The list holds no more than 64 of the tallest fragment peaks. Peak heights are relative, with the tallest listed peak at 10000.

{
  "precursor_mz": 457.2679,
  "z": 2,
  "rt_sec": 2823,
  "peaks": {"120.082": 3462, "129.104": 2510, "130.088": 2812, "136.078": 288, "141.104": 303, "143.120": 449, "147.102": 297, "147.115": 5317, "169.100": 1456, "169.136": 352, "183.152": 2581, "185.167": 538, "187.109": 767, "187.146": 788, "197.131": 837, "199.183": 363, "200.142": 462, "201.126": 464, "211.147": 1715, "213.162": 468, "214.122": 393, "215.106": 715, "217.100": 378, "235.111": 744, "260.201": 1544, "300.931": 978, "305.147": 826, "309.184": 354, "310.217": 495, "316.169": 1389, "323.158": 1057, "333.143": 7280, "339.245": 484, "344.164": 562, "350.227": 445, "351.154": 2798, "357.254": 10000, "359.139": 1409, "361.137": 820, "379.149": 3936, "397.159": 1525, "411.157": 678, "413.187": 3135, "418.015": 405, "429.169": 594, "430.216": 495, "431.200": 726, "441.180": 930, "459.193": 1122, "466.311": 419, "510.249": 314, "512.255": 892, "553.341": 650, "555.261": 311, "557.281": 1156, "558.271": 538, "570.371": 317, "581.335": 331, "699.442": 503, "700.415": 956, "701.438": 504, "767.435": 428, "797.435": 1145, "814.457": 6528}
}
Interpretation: VD[Dehydrated]FNVPIK
Match confidence: 85%
Next best: other - 15%
Modifications: dehydration on D2; Molecular formula: C44H68N10O11; Error: +15.7 ppm; Matched intensity: 56%; Backbone bonds with an ion: 5 of 7
Matched peaks:
147.115  y1
260.201  y2
357.254  y3
570.371  y5
814.457  y7
344.164  b3
557.281  b5
129.104  y1-H2O
130.088  y1-NH3
339.245  y3-H2O
553.341  y5-NH3
700.415  y6-NH3
797.435  y7-NH3
441.180  b4-NH3
169.100  a2
316.169  a3
169.136  internal-VP-CO
183.152  internal-PI-CO
197.131  internal-VP
211.147  internal-PI
214.122  internal-NV
310.217  internal-VPI
359.139  internal-D[Dehydrated]FN
120.082  immonium F

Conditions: Recorded for this sample: material: bacterial cells; medium: meat simulation medium; time: exponential growth phase. Digestion enzyme: trypsin. Which instrument and fragmentation? Q Exactive HF-X and HCD.